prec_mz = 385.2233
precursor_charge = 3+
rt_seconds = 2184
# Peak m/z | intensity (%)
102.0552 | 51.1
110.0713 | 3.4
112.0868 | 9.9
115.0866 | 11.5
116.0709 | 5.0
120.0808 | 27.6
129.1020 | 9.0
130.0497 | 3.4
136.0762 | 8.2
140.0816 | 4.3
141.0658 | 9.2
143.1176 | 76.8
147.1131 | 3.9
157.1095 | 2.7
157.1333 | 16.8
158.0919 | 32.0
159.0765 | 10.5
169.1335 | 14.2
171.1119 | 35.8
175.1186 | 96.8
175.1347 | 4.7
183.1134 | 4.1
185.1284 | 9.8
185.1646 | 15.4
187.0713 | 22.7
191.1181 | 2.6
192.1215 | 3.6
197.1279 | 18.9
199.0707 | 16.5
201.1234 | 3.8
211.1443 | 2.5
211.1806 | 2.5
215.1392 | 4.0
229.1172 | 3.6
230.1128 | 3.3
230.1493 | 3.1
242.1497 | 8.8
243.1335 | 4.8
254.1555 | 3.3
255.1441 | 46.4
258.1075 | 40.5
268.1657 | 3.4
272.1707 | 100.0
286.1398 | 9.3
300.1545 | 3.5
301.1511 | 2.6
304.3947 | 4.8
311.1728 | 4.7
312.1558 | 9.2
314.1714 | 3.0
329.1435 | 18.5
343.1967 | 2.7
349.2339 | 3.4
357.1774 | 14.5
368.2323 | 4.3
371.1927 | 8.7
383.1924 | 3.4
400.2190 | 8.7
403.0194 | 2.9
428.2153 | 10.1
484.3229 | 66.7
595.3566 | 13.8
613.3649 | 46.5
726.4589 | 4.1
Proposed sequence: AVADALEVIPR
How sure: very strong, 99%
Modified residues: none
Chemical formula: C51H88N14O16
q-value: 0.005
Annotation:
ion	m/z
E immonium	102.06
R-NH3 immonium	112.09
a2	143.12
y1-H2O	157.11
AL-CO internal	157.13
y1-NH3	158.09
AD-CO internal	159.08
b2	171.11
y1	175.12
AL internal	185.13
AD internal	187.07
EV-CO internal	201.12
IP internal	211.14
LE-CO internal	215.14
EV internal	229.12
b3	242.15
LE internal	243.13
y2-NH3	255.14
ADA internal	258.11
y2	272.17
VAD internal	286.14
DAL internal	300.15
ALE internal	314.17
b4	357.18
y3-NH3	368.23
ADAL internal	371.19
a5	400.22
b5	428.22
y4	484.32
y5-H2O	595.36
y5	613.36

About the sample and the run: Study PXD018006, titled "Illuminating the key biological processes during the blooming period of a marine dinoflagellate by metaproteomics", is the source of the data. The sample material stems from Prorocentrum donghaiense. Trypsin digestion, Strata-X C18 desalting, high-pH reversed-phase fractionation into 10 fractions, each analysed twice by nano-LC-MS/MS on a Q Exactive HF, data-dependent top-30 acquisition, label-free. The proteins had been digested by trypsin. These are HCD spectra acquired on Q Exactive HF.